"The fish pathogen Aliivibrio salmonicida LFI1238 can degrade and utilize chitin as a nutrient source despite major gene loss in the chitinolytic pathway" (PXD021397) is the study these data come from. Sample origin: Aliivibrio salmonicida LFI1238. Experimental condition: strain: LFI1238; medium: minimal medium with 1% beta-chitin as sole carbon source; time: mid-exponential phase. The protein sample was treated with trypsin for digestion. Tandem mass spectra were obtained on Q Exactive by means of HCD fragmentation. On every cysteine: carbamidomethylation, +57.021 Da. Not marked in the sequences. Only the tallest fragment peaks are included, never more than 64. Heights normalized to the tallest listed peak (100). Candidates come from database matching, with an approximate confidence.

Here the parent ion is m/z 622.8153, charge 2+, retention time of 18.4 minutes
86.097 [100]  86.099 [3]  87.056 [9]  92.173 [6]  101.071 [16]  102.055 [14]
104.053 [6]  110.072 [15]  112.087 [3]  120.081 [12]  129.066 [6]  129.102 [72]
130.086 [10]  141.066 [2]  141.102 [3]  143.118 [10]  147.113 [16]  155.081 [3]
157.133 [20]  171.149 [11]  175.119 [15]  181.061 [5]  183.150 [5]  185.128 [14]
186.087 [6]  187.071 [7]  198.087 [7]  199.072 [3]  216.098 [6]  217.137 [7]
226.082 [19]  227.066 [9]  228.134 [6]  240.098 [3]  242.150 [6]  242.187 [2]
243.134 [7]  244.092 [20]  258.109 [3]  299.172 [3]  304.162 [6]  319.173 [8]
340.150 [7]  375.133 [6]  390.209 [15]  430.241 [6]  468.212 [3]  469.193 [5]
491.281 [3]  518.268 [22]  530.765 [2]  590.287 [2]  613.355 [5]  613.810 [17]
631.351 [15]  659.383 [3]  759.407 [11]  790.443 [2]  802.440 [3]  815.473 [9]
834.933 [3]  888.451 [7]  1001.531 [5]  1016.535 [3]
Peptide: QDLEQLQAGSR
Certainty: confident, 99%
Lower-ranked matches: none
Modified residues: none | Formula: C50H85N17O20 | Protein match: Cysteine--tRNA ligase (cysS, B6EH43) | Residues: 158-168 | Measured neutral mass: 1243.616 Da | Residues the ladder does not order: Q1-D2, G9-S10
Interpreted peaks: 86.097 imm. L/I, 518.268 y5+, 244.092 b2+, 226.082 b2-H2O+, 613.810 precursor-H2O++, 101.071 a1+, 631.351 y6+, 390.209 y4+, 175.119 y1+, 102.055 imm. E, 759.407 y7+, 227.066 b2-NH3+, 319.173 y3+, 340.150 b3-NH3+, 243.134 LE internal, 888.451 y8+, 129.066 AG internal, 216.098 a2+, 242.150 QL internal, 1001.531 y9+, 469.193 b4-NH3+, 112.087 imm. R-NH3, 258.109 EQ internal, 468.212 b4-H2O+, 240.098 EQ-H2O internal